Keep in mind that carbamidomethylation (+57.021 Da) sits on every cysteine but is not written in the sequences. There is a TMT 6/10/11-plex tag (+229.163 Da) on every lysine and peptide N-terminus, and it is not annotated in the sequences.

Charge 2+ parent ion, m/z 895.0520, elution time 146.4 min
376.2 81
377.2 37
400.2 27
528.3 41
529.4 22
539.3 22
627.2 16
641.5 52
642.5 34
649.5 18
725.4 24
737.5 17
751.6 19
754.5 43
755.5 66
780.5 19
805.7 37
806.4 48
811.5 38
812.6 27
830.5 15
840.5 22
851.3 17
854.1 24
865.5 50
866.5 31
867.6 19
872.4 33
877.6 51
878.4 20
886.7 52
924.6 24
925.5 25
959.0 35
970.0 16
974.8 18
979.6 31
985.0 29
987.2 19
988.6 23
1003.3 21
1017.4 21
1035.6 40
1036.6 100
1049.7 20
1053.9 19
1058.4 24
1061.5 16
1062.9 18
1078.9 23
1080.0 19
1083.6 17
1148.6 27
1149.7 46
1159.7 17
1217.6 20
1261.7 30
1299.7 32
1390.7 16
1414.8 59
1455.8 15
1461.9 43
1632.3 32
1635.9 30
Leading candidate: VAQILGINIFDK
Assignment confidence: near certain, 99%
Next best: n/a
Explained intensity: 27%
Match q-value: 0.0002
Neutral mass: 1788.089 Da
Ion assignments:
y1	376.2
b2	400.2
b3	528.3
b4	641.5
b5-NH3	737.5
y4	751.6
b5	754.5
b6	811.5
y5	865.5
y5 isotope	866.5
b7	924.6
y7	1035.6
y8	1148.6
y9	1261.7

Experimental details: Sample: Homo sapiens. Conditions of this sample: fraction: 17. Proteins were subjected to digestion with trypsin. Mass spectrometer Orbitrap Fusion Lumos, fragmentation CID. Fragment m/z values are accurate only to about 0.5.